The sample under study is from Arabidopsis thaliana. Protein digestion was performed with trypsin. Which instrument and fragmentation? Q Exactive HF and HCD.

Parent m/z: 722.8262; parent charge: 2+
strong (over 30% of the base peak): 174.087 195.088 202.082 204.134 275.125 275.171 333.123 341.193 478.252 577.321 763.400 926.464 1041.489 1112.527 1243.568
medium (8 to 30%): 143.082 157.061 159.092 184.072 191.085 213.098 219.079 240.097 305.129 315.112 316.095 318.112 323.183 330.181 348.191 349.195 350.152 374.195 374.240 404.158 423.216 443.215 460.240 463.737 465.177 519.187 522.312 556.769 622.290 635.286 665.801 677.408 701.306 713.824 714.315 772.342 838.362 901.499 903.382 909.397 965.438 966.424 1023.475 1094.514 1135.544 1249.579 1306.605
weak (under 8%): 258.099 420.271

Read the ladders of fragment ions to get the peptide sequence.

From precursor m/z 722.8262 and charge 2+, the neutral mass comes to 1443.638 Da.

y series, C-terminal end first, starting from the mass of water plus a proton (19.018):
y2 204.134: +185.116 = a gap that could be G + K
y3 341.193: +137.059 = H
y4 478.252: +137.059 = H
y5 577.321: +99.069 = V
y6 763.400: +186.079 = W
y7 926.464: +163.064 = Y
y8 1041.489: +115.025 = D
y9 1112.527: +71.038 = A
y10 1243.568: +131.041 = M
Beyond the last y ion, up to the whole peptide (MH+): 201.08 = a gap that could be N + S

b series, read from the N-terminus, beginning at a proton (1.007):
b2 202.082: +201.075 = a gap that could be N + S
b3 333.123: +131.041 = M
b4 404.158: +71.035 = A
b5 519.187: +115.029 = D

Combined: [201.075]MADYWVHH[185.116]. These steps give only the mass of each gap.

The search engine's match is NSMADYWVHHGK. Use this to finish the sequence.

201.075: NS, 201.075 by calculation
185.116: GK, 185.116 by calculation
Total: 1443.635 Da calculated, 1443.638 Da from the precursor.

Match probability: 99%
What each peak is: 159.092 [immonium W] | 174.087 [a2] | 184.072 [b2-H2O] | 191.085 [internal SM-CO] | 195.088 [internal HG] | 202.082 [b2] | 204.134 [y2] | 219.079 [internal SM] | 275.125 [internal HH] | 305.129 [a3] | 315.112 [b3-H2O] | 316.095 [b3-NH3] | 318.112 [internal MAD] | 323.183 [y3-H2O] | 333.123 [b3] | 341.193 [y3] | 350.152 [internal YW] | 374.195 [internal VHH] | 404.158 [b4] | 423.216 [internal WVH] | 460.240 [y4-H2O] | 463.737 [y7++] | 465.177 [internal DYW] | 478.252 [y4] | 519.187 [b5] | 556.769 [y9++] | 577.321 [y5] | 622.290 [y10++] | 665.801 [y11++] | 713.824 [precursor-H2O++] | 714.315 [precursor-NH3++] | 763.400 [y6] | 926.464 [y7] | 1023.475 [y8-H2O] | 1041.489 [y8] | 1094.514 [y9-H2O] | 1112.527 [y9] | 1243.568 [y10]